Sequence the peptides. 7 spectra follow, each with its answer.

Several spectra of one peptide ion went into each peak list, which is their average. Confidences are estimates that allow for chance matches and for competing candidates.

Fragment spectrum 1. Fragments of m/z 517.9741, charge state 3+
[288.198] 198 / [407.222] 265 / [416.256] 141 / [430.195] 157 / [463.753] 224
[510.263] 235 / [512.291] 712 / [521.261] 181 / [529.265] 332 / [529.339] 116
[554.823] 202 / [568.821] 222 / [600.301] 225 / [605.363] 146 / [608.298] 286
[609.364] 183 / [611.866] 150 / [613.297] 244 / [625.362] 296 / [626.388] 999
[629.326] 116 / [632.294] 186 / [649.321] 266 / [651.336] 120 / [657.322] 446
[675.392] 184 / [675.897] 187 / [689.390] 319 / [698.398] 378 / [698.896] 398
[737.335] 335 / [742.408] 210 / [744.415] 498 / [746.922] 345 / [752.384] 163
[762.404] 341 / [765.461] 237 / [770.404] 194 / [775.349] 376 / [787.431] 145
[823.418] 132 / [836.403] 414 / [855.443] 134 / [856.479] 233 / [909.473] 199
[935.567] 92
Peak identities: y3 +LQR = 416.256; y4 +I = 529.339; y5 +P = 626.388; y11^2 = 605.363; y13^2 +GE = 698.398; b4 = 430.195; b5 +V = 529.265; b6 +A = 600.301; b7 +G = 657.322; b8 +L = 770.404; b9^2 +R = 463.753; b11^2 +PI = 568.821; b12^2 +L = 625.362; b13^2 +Q = 689.390; y5-NH3 = 609.364; y6-NH3 = 765.461; y8-NH3 = 935.567; b9-NH3 = 909.473; a7 = 629.326; a8 = 742.408; y13^2 iso1 = 698.896
Sequence: RGESVAGLRPILQR (confidence 99%)
Modifications: none
Calculated mass: 1550.9005 Da

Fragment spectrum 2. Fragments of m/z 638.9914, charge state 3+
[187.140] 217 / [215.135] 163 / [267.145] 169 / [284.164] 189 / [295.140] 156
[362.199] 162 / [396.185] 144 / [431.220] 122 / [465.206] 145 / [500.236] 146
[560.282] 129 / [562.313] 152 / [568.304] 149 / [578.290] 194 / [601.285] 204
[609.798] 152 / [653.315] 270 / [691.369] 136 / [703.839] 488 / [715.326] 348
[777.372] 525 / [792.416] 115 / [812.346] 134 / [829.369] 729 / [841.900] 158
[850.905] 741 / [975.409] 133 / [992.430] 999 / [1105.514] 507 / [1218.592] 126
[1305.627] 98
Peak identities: y2 +HK = 284.164; y4 +TD = 500.236; y5 +T = 601.285; y6 +N = 715.326; y7 +N = 829.369; y8 +Y = 992.430; y9 +L = 1105.514; y10 +L = 1218.592; y10^2 = 609.798; y11 +S = 1305.627; y11^2 = 653.315; y12^2 +T = 703.839; y13^2 +F = 777.372; y14^2 +F = 850.905; b2 +TL = 215.135; b3 +F = 362.199; y7-NH3 = 812.346; y8-NH3 = 975.409; y14-H2O^2 = 841.900; b7-H2O = 792.416; a2 = 187.140; int(FF-CO) = 267.145; int(FF) = 295.140; int(FFT) = 396.185
Sequence: TLFFTSLLYNNTTDHK (confidence 99%)
Modifications: none
Calculated mass: 1913.9523 Da

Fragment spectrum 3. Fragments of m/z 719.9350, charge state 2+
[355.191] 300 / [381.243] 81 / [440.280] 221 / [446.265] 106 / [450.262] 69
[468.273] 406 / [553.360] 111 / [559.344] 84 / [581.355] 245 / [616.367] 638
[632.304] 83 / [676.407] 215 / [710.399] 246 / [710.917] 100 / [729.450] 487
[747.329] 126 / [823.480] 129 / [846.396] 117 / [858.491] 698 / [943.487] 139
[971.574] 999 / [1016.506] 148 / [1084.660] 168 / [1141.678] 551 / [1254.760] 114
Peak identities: y4 = 446.265; y5 +I = 559.344; y6 +G = 616.367; y7 +L = 729.450; y8 +E = 858.491; y9 +L = 971.574; y10 +I = 1084.660; y11 +G = 1141.678; y12 +I = 1254.760; y13^2 +P = 676.407; b4 = 355.191; b5 +I = 468.273; b6 +L = 581.355; b7 +E = 710.399; b8 +L = 823.480; b5-H2O = 450.262; a5 = 440.280; a6 = 553.360; prec-H2O^2 = 710.917; int(PIGI) = 381.243
Sequence: SPIGILELGILSAR (confidence 99%)
Modifications: none
Calculated mass: 1437.8555 Da

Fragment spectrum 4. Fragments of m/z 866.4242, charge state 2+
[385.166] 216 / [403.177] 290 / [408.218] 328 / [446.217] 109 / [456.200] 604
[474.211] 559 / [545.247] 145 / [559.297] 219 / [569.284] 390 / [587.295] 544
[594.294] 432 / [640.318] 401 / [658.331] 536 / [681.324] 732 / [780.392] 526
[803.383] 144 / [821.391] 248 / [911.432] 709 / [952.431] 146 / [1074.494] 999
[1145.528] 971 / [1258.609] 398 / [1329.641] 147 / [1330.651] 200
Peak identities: y3 +FNK = 408.218; y4 +W = 594.294; y5 +S = 681.324; y6 +V = 780.392; y7 +M = 911.432; y8 +Y = 1074.494; y9 +A = 1145.528; y10 +L = 1258.609; y11 +A = 1329.641; b4 = 403.177; b5 +A = 474.211; b6 +L = 587.295; b7 +A = 658.331; b8 +Y = 821.391; b9 +M = 952.431; b4-H2O = 385.166; b5-H2O = 456.200; b6-H2O = 569.284; b7-H2O = 640.318; b8-H2O = 803.383; a5 = 446.217; a6 = 559.297; y11 iso1 = 1330.651
Sequence: TAETALAYMVSWFNK (confidence 99%)
Modifications: none
Calculated mass: 1730.8338 Da

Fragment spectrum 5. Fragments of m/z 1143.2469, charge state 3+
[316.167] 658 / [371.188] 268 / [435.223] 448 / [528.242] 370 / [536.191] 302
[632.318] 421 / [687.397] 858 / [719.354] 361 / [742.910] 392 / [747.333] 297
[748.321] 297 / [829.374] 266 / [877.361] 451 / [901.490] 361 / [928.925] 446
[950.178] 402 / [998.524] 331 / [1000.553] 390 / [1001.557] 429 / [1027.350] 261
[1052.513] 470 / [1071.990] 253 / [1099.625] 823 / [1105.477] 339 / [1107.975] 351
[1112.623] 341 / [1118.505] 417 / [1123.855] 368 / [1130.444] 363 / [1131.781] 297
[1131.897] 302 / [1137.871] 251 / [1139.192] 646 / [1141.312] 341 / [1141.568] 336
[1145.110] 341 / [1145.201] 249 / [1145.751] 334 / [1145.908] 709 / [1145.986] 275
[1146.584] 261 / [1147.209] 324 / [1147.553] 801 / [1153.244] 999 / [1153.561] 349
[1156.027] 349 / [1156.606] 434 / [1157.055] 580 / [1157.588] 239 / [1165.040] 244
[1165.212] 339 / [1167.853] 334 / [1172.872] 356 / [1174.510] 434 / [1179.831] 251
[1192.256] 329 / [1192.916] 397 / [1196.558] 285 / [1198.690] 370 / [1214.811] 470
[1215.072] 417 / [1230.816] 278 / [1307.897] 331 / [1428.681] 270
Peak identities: y7 = 687.397; y9 +DV = 901.490; y10 +V = 1000.553; y11 +V = 1099.625; y12 +V = 1198.690; y15^2 +AQS = 742.910; y20^2 = 998.524; b7 = 747.333; int(ELQ) = 371.188; y10 iso1 = 1001.557
Sequence: SVQTEAMELQSNNPIDVSAQSVVVDVPIGSVSK (confidence 90%)
Modifications: none
Calculated mass: 3426.7188 Da

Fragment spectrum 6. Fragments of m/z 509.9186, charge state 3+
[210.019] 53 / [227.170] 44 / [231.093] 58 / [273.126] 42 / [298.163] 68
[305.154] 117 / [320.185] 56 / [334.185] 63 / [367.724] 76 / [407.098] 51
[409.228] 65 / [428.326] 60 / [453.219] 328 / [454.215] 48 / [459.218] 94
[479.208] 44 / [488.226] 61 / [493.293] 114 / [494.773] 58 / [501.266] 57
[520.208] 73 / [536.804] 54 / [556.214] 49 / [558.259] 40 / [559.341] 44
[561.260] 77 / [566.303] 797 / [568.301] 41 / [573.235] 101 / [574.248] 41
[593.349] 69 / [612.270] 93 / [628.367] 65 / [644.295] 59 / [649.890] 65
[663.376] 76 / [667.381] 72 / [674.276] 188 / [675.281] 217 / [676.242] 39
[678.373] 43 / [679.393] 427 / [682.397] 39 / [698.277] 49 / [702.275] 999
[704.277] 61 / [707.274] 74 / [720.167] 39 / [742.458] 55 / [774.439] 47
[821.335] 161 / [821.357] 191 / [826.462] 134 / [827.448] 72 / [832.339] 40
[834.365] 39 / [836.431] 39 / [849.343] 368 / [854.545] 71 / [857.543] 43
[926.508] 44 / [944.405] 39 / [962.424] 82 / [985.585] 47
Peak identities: y3 +MFR = 453.219; y4 +L = 566.303; y5 +L = 679.393; y6 +F = 826.462; b4 = 573.235; b5 +E = 702.275; b6 +F = 849.343; b7 +L = 962.424; y2-NH3 = 305.154; b4-NH3 = 556.214; b7-H2O = 944.405; a5 = 674.276; a6 = 821.357; int(LL) = 227.170; y3 iso1 = 454.215; b4 iso1 = 574.248
Sequence: RWDDEFLLMFR (confidence 99%)
Modifications: none
Calculated mass: 1526.7340 Da

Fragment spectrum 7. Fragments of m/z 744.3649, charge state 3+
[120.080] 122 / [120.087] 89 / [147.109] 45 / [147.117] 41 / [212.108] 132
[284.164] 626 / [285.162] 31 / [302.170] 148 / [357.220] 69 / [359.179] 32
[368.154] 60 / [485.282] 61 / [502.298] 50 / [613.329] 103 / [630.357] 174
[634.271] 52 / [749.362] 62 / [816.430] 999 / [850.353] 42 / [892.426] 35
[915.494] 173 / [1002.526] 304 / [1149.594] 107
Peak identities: y4 = 502.298; y5 +Q = 630.357; y7 +AD = 816.430; y8 +V = 915.494; y9 +S = 1002.526; y10 +F = 1149.594; b3 +STL = 302.170; y3-NH3 = 357.220; y4-NH3 = 485.282; y5-NH3 = 613.329; b3-H2O = 284.164; int(PNFGSM) = 634.271; immonium F = 120.080; b3-H2O iso1 = 285.162
Sequence: STLFPNFGSMFSVADQQQVK (confidence 90%)
Modifications: none
Calculated mass: 2230.0729 Da

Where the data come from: Taxonomy: Zea mays. Ions fragmented via CID.